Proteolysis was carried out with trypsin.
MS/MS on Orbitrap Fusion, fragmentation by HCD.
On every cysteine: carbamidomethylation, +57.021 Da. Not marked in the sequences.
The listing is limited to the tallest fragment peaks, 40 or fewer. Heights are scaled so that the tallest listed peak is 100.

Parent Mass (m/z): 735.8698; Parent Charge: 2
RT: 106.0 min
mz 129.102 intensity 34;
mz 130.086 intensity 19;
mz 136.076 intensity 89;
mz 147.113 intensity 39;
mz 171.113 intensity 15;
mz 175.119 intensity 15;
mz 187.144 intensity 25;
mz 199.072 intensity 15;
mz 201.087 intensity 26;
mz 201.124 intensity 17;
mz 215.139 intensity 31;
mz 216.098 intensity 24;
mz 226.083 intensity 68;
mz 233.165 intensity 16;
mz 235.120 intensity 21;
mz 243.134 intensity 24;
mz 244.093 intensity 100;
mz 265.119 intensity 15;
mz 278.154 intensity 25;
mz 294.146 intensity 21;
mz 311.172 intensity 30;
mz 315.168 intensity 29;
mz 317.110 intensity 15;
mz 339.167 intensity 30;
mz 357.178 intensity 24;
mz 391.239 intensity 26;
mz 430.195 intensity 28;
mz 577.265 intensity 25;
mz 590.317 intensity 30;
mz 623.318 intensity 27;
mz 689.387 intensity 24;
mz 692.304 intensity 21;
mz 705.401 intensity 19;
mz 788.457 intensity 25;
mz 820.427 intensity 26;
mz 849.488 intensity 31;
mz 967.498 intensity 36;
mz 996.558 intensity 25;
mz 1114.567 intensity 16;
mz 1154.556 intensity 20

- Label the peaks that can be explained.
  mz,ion
244.093,b2
226.083,b2-H2O
147.113,y1
967.498,y8
129.102,y1-H2O
339.167,b3-H2O
315.168,int. SNI
430.195,int. DSNI
391.239,y3
820.427,y7
278.154,y2
216.098,a2
357.178,b3
705.401,y6
130.086,y1-NH3
1114.567,y9
317.110,int. DSN

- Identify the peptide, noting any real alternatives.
  ENLFFDSNIIMK (99%)

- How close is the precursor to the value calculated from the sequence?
  Calculated m/z 735.8685 implies an error of +1.8 ppm.